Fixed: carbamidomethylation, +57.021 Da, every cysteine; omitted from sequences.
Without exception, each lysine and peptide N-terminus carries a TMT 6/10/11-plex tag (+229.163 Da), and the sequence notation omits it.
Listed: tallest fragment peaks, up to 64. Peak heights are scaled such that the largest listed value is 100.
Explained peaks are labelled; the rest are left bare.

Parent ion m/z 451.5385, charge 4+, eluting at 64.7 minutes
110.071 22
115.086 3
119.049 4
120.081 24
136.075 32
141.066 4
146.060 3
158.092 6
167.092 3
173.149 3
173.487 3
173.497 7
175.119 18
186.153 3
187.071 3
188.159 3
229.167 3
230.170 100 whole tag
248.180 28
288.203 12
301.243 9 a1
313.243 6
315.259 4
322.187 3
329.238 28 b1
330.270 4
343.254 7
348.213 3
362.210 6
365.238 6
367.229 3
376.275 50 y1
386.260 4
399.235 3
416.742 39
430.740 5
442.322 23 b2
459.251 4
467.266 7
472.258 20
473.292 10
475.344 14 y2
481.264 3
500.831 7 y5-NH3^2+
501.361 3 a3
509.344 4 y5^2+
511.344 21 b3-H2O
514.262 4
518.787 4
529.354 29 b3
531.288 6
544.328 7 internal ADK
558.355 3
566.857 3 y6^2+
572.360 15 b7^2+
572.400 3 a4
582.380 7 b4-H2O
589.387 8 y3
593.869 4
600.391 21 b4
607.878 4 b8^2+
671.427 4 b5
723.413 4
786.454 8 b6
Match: VLSAADKANVK
Reliability: near certain
Runners-up: none close
Theoretical neutral mass: 1802.1234 Da; Precursor mass error: +0.8 ppm; Matched intensity: 52%; Backbone bonds with an ion: 10 of 10; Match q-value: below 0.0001; Measured neutral mass: 1802.125 Da; Order not shown by the fragments: none

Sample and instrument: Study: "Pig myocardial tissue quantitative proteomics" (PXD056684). The sample was obtained from Sus scrofa domesticus. Sample details: strain: Large White; material: myocardial tissue. The sample was digested using trypsin. Instrument: Orbitrap Fusion, HCD.